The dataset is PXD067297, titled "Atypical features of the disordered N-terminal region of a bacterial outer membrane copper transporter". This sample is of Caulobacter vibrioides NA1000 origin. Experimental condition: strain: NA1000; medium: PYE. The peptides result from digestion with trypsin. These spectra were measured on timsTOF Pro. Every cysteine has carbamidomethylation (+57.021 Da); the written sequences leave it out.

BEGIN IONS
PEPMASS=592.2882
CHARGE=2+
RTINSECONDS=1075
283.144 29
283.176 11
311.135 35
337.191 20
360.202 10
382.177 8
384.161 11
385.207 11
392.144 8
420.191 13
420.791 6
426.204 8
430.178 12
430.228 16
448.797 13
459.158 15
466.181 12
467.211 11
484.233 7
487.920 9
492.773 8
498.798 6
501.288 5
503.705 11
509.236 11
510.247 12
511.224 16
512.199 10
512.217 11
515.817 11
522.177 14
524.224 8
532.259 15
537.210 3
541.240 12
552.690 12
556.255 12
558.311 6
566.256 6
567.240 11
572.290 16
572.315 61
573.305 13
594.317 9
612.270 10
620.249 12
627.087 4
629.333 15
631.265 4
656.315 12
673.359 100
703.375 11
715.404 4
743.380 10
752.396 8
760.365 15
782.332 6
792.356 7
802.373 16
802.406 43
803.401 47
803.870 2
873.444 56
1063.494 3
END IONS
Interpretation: FYAETAAAPSR
Match probability: 99%
Lower-ranked matches: n/a
Modifications: none
Formula: C53H78N14O17
Share of listed intensity explained: 42%
Bonds covered: 5 of 10
Protein's organism: Caulobacter vibrioides
Measured neutral mass: 1182.562 Da
Peaks accounted for:
283.144	a2
311.135	b2
337.191	y7^2
382.177	b3
501.288	y5
510.247	y10-NH3^2
511.224	b4
572.315	y6
612.270	b5
673.359	y7
802.406	y8
873.444	y9